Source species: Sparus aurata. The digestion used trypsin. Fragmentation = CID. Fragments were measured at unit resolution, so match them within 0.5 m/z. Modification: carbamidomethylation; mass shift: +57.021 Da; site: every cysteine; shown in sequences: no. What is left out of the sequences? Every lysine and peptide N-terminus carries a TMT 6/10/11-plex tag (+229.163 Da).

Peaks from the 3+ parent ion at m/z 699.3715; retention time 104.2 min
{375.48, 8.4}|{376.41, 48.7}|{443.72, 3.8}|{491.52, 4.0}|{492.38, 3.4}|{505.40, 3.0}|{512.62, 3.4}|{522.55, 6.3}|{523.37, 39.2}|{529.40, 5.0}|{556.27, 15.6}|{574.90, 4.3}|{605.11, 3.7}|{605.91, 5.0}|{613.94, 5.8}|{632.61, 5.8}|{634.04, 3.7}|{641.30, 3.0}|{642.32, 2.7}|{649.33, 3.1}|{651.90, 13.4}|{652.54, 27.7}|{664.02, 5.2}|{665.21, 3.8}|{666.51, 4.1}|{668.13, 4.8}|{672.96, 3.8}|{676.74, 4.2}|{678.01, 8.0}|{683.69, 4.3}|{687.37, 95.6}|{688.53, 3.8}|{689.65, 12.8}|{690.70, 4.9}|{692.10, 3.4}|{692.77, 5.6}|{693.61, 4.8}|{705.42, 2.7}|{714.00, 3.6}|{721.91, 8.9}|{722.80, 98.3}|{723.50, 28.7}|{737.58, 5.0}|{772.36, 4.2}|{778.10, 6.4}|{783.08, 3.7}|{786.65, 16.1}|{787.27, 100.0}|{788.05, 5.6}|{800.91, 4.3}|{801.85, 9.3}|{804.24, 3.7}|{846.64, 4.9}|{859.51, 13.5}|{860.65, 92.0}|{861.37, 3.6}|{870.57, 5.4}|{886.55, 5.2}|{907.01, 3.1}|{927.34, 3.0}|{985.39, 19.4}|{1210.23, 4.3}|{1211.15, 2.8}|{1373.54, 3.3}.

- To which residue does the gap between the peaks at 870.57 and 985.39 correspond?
  A difference of 114.82 is observed; it matches aspartate (D), residue mass 115.03.

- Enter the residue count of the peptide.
  14 residues.

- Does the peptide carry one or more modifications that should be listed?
  No, nothing to report.

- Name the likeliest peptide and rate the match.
  AVNQLDDPQYAEFK - 99%

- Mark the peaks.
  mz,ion
376.41,y(1)
505.40,y(2)-H2O
523.37,y(2)
556.27,y(7) 2+
613.94,y(8) 2+
652.54,y(3)
687.37,b(10) 2+
705.42,y(4)-H2O
722.80,b(11) 2+
723.50,y(4)
737.58,b(5)-H2O
787.27,b(12) 2+
860.65,b(13) 2+
870.57,b(6)
886.55,y(5)
985.39,b(7)

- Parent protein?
  Apolipoprotein A-I (apoa1, O42175), residues 50 to 63 (not unique: other genes encoding it, 1).

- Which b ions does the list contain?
  b6, b7, b10, b11, b12 and b13.